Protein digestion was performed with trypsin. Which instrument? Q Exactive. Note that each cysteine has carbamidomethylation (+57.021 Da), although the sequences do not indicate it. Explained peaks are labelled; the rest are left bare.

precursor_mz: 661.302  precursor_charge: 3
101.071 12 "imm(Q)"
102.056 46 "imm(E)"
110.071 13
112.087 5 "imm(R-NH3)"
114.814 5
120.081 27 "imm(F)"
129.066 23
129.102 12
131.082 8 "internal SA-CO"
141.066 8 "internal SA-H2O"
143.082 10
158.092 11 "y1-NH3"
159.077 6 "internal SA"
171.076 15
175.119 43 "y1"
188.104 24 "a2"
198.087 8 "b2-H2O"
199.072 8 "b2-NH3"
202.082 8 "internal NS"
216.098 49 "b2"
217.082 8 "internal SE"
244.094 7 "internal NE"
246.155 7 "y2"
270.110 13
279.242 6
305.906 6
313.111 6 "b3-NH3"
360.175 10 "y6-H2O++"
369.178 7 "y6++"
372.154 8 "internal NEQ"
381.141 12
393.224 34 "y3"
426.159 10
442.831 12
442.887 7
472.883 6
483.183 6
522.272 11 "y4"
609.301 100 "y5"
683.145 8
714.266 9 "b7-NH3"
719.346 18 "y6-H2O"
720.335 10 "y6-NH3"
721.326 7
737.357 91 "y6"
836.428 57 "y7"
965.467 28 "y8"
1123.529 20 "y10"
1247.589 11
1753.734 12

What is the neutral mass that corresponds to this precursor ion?
A neutral mass of 1980.884 Da follows from (m/z − 1.00728) × 3.

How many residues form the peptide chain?
18 residues.

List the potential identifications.
- NTNSANEQGTEVQSEFAR (confident)

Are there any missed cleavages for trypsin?
No, none.